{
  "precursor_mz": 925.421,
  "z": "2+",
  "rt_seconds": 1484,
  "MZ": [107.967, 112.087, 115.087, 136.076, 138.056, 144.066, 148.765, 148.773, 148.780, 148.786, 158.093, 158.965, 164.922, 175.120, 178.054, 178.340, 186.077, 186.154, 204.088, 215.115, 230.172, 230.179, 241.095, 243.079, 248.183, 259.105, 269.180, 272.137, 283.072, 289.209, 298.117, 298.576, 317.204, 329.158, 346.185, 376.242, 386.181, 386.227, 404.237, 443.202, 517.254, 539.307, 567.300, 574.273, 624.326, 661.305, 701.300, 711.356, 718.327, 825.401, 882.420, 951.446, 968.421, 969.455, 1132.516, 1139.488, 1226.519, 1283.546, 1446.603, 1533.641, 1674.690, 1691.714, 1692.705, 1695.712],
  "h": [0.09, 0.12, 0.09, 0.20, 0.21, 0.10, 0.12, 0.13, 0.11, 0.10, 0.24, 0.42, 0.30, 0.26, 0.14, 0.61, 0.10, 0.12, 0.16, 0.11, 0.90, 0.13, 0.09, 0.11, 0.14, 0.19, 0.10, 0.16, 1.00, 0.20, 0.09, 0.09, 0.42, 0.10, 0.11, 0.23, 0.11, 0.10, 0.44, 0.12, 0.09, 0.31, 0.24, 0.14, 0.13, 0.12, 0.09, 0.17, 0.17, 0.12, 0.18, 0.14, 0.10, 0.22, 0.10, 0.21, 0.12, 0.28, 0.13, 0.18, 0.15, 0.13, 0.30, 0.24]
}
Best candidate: (tmt)-SSYGSGGGSYGSGGGGGGGR - 99%
Mods: a TMT 6/10/11-plex tag on the N-terminus
Formula: C71[13C]4H113N24[15N]O30
Calculated monoisotopic mass: 1848.8190 Da
Intensity explained: 57%
Backbone bonds with an ion: 14 of 19
Precursor neutral mass: 1848.827 Da
Specificity: one end was not made by the enzyme
Ions assigned: {"112.087": "R-NH3 immonium", "136.076": "Y immonium", "158.093": "y1-NH3", "175.120": "y1", "215.115": "y2-NH3", "230.172": "tag ion", "259.105": "internal-GSGG", "272.137": "y3-NH3", "289.209": "a1", "317.204": "b1", "329.158": "y4-NH3", "346.185": "y4", "376.242": "a2", "386.181": "y5-NH3", "386.227": "b2-H2O", "404.237": "b2", "443.202": "y6-NH3", "517.254": "y7", "539.307": "a3", "567.300": "b3", "574.273": "y8", "624.326": "b4", "661.305": "y9", "701.300": "y10-NH3", "711.356": "b5", "718.327": "y10", "825.401": "b7", "882.420": "b8", "951.446": "b9-H2O", "968.421": "y12", "969.455": "b9", "1132.516": "b10", "1139.488": "y15", "1226.519": "y16", "1283.546": "y17", "1446.603": "y18", "1533.641": "y19"}

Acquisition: The study's record names Homo sapiens and Rattus norvegicus. The sample was digested using trypsin. The fragmentation method was HCD, and the measurements were made on Orbitrap Fusion Lumos.